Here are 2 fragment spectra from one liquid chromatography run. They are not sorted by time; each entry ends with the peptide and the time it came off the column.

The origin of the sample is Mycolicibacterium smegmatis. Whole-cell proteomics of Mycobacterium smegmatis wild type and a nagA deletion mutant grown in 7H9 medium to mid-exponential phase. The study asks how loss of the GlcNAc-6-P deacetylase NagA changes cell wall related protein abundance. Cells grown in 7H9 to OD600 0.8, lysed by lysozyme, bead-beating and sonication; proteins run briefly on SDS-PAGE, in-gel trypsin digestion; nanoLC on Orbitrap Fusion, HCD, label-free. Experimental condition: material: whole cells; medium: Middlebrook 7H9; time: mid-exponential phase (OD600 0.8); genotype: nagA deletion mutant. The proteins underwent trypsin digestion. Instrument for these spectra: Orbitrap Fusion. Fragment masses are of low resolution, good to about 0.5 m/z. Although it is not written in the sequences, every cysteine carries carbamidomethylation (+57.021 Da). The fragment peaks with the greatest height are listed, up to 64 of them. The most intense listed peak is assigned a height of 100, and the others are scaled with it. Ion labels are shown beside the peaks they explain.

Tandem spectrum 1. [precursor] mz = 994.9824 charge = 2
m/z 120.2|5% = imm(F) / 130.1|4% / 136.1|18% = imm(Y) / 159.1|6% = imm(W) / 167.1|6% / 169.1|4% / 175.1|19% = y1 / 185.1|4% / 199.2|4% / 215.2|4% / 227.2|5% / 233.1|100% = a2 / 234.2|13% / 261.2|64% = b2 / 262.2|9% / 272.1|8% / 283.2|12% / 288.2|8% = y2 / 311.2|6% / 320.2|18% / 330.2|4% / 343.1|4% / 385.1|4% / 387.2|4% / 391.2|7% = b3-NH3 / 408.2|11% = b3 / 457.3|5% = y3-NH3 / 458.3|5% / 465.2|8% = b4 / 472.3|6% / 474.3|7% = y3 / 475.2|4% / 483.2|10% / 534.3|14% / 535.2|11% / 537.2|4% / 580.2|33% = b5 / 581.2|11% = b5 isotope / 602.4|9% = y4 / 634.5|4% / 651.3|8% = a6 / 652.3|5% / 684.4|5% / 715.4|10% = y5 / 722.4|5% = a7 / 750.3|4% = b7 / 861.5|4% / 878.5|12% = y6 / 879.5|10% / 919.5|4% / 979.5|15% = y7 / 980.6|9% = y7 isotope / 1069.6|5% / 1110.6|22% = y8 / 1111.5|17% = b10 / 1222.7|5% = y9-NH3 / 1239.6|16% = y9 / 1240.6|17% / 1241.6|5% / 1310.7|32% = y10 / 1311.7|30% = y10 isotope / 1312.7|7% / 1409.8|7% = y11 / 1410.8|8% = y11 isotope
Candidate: PYFGDVAEMTYLQWLR
Match confidence: almost certain
Could also be: none
Retention time: 107.5 min

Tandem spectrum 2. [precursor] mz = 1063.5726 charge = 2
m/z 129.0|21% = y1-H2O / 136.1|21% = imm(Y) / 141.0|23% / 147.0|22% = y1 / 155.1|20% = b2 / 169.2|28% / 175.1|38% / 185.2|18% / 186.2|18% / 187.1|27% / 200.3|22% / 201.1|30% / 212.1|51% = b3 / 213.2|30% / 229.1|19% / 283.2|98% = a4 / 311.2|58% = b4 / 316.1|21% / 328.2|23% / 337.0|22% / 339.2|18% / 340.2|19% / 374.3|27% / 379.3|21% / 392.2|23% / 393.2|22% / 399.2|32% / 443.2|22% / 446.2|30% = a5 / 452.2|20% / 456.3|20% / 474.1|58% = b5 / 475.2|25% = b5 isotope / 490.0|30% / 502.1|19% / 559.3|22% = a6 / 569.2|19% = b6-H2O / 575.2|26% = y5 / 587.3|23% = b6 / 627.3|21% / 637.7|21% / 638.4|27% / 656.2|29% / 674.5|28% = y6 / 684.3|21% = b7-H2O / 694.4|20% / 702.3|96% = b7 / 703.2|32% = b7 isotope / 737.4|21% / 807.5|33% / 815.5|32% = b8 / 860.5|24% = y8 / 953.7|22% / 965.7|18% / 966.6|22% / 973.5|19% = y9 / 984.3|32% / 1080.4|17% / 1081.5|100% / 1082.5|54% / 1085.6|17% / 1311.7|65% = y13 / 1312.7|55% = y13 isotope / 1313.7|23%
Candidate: PGGVYLDIPAAVLGEVIDAEK
Match confidence: almost certain
Could also be: none
Retention time: 108.9 min